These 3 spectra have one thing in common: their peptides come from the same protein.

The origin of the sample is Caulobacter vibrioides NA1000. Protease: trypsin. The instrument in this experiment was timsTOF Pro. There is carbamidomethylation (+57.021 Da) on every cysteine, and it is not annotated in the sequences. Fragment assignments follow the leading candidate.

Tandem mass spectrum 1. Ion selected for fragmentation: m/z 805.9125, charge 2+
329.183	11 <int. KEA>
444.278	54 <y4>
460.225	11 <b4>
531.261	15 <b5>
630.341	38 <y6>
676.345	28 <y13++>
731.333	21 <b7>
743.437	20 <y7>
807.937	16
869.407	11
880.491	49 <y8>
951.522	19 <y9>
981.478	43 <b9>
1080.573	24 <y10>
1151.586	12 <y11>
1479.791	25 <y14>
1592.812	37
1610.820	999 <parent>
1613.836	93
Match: MKEAAEAHLGEPVTK [almost certain, 99%]

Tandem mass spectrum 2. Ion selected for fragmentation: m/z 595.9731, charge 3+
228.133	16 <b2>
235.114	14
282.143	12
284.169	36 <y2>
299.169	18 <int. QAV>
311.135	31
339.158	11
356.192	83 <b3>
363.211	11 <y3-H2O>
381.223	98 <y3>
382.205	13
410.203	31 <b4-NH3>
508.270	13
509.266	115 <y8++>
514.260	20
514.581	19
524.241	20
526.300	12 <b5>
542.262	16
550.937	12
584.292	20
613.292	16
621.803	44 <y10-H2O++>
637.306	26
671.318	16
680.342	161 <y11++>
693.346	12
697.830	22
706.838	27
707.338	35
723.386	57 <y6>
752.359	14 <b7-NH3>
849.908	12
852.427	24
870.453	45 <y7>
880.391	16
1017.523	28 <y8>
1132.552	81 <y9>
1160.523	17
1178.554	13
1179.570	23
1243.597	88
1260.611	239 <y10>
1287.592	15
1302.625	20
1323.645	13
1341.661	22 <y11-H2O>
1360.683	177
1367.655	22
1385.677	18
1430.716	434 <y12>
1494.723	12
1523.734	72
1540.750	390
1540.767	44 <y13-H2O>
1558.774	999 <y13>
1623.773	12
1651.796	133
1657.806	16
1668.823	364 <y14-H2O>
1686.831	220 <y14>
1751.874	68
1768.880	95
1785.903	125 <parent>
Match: VQQAVQDFFGREPHK [almost certain, 99%]

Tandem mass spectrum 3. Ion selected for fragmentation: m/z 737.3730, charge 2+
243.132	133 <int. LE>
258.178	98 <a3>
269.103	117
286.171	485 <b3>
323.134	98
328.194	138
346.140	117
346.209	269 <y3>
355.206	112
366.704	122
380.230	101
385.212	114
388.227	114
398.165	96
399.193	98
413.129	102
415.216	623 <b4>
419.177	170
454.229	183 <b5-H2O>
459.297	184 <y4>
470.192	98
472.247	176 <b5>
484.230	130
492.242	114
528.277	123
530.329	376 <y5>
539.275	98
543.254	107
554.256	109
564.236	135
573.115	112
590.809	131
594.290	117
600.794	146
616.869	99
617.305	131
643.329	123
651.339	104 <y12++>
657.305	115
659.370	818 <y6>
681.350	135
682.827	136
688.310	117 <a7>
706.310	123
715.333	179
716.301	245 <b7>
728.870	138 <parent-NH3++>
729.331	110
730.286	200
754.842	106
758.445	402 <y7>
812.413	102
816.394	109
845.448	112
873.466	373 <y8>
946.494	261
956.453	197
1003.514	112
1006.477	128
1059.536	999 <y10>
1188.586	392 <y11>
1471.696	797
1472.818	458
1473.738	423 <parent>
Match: TALEGEDVEAIQAK [almost certain, 99%]

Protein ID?
Chaperone protein DnaK (dnaK, P20442).

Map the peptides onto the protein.
MKEAAEAHLGEPVTK (123-137), VQQAVQDFFGREPHK (344-358), TALEGEDVEAIQAK (569-582).

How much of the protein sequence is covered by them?
44 out of 631 residues (7%).